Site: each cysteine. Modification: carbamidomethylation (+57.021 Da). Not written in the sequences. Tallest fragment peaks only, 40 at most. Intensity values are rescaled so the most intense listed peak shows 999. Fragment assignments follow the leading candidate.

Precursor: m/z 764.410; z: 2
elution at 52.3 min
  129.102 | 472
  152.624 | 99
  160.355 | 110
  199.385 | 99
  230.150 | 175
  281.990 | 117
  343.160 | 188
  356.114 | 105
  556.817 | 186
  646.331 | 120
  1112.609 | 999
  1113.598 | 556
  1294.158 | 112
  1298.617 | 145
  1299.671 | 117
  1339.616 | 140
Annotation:
- 1112.609: y11
- 556.817: y11 2+
- 230.150: b2 +TK
Potential peptides: {"TKGEPGTGDIVQAVR": "60%"}
Precursor neutral mass: 1526.805 Da

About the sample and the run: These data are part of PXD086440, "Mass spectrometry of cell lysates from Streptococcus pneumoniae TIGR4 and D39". Species in the dataset: Streptococcus pneumoniae TIGR4 and Streptococcus pneumoniae D39. Recorded for this sample: strain: D39; genotype: wild type; material: cell lysate; extract: size-exclusion fractions 4-5, >10 kDa, SDS-PAGE band. For digestion, trypsin was used. The mass spectrometer was Q Exactive HF.